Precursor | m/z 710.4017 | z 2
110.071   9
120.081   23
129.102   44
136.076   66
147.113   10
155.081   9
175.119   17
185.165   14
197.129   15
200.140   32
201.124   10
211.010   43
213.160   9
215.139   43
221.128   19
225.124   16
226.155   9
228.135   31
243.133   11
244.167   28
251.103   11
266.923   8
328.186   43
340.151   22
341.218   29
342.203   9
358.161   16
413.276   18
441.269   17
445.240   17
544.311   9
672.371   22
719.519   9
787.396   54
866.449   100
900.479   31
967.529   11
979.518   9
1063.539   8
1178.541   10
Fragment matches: 175.119 y1; 866.449 y7; 213.160 b2; 328.186 b3; 441.269 b4; 185.165 a2; 413.276 a4; 342.203 internal LDI; 110.071 imm(H)
Call: VLDIIPTEVHQR, 0.90
Formula: C63H106N18O19
Calculated monoisotopic mass: 1418.7882 Da
Precursor mass error: +0.5 ppm
Share of listed intensity explained: 26%
Backbone bonds with an ion: 5 of 11
Organism: Brachypodium distachyon
Precursor neutral mass: 1418.789 Da

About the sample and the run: The origin of the sample is Brachypodium distachyon. Sample conditions: material: leaf; health: healthy; extract: co-immunoprecipitation eluate, in-gel trypsin digest. The proteins underwent trypsin digestion. Analysis was carried out on Q Exactive HF. Fragment peaks have been charge-reduced to 1+ wherever their charge could be determined.